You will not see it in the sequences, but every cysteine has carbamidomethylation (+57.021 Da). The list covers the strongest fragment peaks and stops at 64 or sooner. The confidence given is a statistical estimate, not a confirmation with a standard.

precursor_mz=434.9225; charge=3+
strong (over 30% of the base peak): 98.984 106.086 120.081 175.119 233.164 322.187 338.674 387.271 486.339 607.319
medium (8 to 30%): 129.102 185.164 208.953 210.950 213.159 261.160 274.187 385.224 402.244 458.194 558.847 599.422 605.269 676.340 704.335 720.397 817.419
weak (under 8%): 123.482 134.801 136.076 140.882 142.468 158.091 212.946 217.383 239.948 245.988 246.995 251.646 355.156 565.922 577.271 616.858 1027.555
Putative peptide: ADDRFVLVLVR
Estimated confidence: 0.99
Precursor error: +0.1 ppm
Matched intensity: 36%
Bond coverage: 8 of 10
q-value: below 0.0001
Protein: Proline--tRNA ligase (proS, A0ABN3Z888)
Position in protein: 285-295
Protein's organism: Bacillus atrophaeus
Order not fixed by the main ion series: A1-D2, D3-R4
Peak labels: 175.119: y1 | 274.187: y2 | 387.271: y3 | 486.339: y4 | 599.422: y5 | 558.847: y9^2+ | 458.194: b4 | 605.269: b5 | 704.335: b6 | 817.419: b7 | 158.091: y1-NH3 | 577.271: a5 | 676.340: a6 | 120.081: imm F

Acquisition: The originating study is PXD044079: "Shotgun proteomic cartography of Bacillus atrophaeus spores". Taxonomy: Bacillus atrophaeus ATCC 9372. Experimental condition: strain: ATCC 9372; material: spores; extract: SDS-PAGE single band, trypsin digest. The digestion used trypsin. Spectra from Q Exactive HF.